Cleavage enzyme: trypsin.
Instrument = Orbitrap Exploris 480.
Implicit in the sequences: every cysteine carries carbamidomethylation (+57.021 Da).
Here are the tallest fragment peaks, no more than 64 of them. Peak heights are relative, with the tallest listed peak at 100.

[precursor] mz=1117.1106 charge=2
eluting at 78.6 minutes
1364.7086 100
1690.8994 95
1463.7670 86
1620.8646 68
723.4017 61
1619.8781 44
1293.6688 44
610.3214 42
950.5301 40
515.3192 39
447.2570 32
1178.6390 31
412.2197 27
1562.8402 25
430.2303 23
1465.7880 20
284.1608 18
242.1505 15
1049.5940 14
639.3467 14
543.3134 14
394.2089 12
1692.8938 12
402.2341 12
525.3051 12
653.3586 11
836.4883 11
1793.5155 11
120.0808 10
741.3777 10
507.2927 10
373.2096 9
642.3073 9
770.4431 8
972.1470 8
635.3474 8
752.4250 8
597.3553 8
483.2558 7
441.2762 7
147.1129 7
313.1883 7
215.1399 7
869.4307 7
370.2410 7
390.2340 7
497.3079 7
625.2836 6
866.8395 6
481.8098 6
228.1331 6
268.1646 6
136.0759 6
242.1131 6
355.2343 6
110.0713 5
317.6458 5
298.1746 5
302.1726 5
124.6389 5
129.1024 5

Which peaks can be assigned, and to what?
129.10 = y1-H2O; 136.08 = immonium Y; 147.11 = y1; 215.14 = TL internal; 228.13 = NI internal; 242.15 = LAG internal; 284.16 = b3-H2O; 302.17 = b3; 313.19 = AGIA internal; 355.23 = LAGI internal; 373.21 = b4; 390.23 = y4; 402.23 = a5; 412.22 = b5-H2O; 430.23 = b5; 447.26 = y5; 515.32 = a6; 525.31 = b6-H2O; 543.31 = b6; 610.32 = y6; 653.36 = b8-H2O; 723.40 = y7; 752.43 = b9-H2O; 770.44 = b9; 836.49 = y8; 950.53 = y9; 1049.59 = y10; 1178.64 = y11; 1293.67 = y12; 1364.71 = y13; 1463.77 = y14; 1562.84 = y15; 1619.88 = y16; 1690.90 = y17

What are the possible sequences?
STLAGIAGVVADEVNILYGGSVK [0.99]

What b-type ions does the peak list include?
b3, b4, b5, b6 and b9.

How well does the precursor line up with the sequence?
Compared with the calculated m/z (1117.1074), the error amounts to +2.9 ppm.